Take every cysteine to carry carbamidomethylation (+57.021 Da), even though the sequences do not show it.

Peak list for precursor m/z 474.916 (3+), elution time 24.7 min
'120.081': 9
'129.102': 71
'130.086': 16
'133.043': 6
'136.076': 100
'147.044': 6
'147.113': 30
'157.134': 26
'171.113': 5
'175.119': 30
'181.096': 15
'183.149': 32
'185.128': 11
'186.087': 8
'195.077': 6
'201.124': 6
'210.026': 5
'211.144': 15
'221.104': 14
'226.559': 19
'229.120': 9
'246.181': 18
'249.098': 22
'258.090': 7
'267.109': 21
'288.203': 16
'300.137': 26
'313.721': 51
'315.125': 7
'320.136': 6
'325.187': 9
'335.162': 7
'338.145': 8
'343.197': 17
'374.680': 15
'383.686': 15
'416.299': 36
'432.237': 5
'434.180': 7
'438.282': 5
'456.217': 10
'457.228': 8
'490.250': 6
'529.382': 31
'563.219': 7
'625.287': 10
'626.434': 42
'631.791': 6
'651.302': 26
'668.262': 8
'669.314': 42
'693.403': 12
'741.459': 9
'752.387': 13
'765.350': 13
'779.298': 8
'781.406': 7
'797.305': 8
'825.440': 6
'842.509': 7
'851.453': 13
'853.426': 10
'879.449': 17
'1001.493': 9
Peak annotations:
y1 +R	175.119
y2 +I	288.203
y3 +K	416.299
y4 +L	529.382
y5 +P	626.434
y5++	313.721
y6 +D	741.459
y7 +T	842.509
b2 +EH	267.109
b3 +A	338.145
b7	797.305
b2-H2O	249.098
b3-H2O	320.136
b4-H2O	434.180
b5-H2O	563.219
b7-H2O	779.298
Assignment: EHANETDPLKIR
Probability correct: 0.99
Modifications: none; Elemental formula: C60H99N19O21; Calculated mass: 1421.7263 Da; Share of listed intensity explained: 29%; Backbone bonds with an ion: 9 of 11; From protein: Glycoside hydrolase (Ferpe_1204, H9UCP9); Location: 437-448; Stretches of unproven order: E1-H2, N4-E5

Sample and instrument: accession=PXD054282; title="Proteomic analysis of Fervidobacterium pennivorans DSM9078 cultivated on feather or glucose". Sampled organism(s): Fervidobacterium pennivorans DSM 9078. Conditions of this sample: strain: DSM 9078; genome: CP003260. The sample was digested using trypsin. MS/MS acquired on Orbitrap Exploris 480.